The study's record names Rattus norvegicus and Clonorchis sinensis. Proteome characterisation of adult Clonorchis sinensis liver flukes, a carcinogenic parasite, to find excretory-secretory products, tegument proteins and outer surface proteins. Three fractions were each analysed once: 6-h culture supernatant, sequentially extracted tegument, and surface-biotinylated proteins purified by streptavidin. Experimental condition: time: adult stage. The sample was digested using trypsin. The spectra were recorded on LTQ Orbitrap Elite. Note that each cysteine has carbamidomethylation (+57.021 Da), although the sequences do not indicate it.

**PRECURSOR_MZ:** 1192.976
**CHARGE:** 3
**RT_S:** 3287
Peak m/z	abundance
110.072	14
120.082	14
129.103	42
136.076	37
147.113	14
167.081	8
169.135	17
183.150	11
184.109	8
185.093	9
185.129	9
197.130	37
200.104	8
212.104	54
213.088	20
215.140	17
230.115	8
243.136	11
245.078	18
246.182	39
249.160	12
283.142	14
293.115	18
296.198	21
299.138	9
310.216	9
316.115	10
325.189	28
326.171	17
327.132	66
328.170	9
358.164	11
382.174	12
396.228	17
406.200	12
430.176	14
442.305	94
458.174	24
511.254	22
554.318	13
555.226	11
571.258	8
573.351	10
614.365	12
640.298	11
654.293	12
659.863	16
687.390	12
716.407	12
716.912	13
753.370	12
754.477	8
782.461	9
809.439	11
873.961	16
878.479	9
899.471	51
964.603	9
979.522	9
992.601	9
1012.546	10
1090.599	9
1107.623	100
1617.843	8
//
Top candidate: KTVERPAPLDPNLADELYELAQTLPDNMPVVK
Probability correct: 90%
Explained intensity: 67%; Bond coverage: 15 of 31; Taxon: Clonorchis sinensis; Order taken from the database: K1-R5, P6-A7, P8-L9, P11-N12, A14-D15, L17-T23, P25-D26, P29-V30
Identified fragments: 129.103 -> y1-H2O | 136.076 -> immonium Y | 147.113 -> y1 | 246.182 -> y2 | 296.198 -> int PVV | 316.115 -> int ADE | 325.189 -> int PNL | 326.171 -> int PLD | 327.132 -> int DPN | 328.170 -> int MPV | 358.164 -> int DEL | 396.228 -> int PNLA | 406.200 -> int ELY | 442.305 -> y4 | 458.174 -> int PDNM | 511.254 -> int PNLAD | 554.318 -> b10 2+ | 555.226 -> int PDNMP | 573.351 -> y5 | 614.365 -> b5 | 640.298 -> int PNLADE | 654.293 -> int PDNMPV | 659.863 -> b12 2+ | 687.390 -> y6 | 716.407 -> b13 2+ | 716.912 -> b13 2+ 13C | 782.461 -> b7 | 809.439 -> b15 2+ | 873.961 -> b16 2+ | 899.471 -> y8 | 964.603 -> a9 | 992.601 -> b9 | 1012.546 -> y9 | 1090.599 -> b10-NH3 | 1107.623 -> b10